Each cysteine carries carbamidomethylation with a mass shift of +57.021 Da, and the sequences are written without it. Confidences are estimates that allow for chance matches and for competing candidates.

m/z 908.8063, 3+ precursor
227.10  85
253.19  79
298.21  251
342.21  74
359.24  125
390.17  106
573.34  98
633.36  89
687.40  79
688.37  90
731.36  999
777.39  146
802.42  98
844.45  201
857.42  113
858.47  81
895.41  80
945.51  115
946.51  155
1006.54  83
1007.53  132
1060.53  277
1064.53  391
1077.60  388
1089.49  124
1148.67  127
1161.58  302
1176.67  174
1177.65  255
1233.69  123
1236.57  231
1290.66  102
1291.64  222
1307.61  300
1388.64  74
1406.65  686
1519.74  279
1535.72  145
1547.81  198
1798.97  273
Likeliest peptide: VMVFRPLYAVGGQELGYLPGTEAEK
Est. probability: 0.90
Chemical formula: C125H194N30O36S
Matched intensity: 35%
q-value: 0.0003
Protein's organism: Streptomyces rimosus
Observed mass: 2723.397 Da
Peak assignments: b5 = 633.36, y7 = 731.36, y8 = 844.45, b8 = 1006.54, y10 = 1064.53, b9 = 1077.60, a10 = 1148.67, b10 = 1176.67, b11 = 1233.69, b14 = 1547.81

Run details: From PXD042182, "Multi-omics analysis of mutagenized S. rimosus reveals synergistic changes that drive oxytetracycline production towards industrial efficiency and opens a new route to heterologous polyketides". The origin of the sample is Streptomyces rimosus subsp. rimosus. Sample details: material: cells. The protease used was trypsin. Recorded on Q Exactive HF. The peak lists were processed by MaxQuant, which moves fragments of known charge to their 1+ m/z.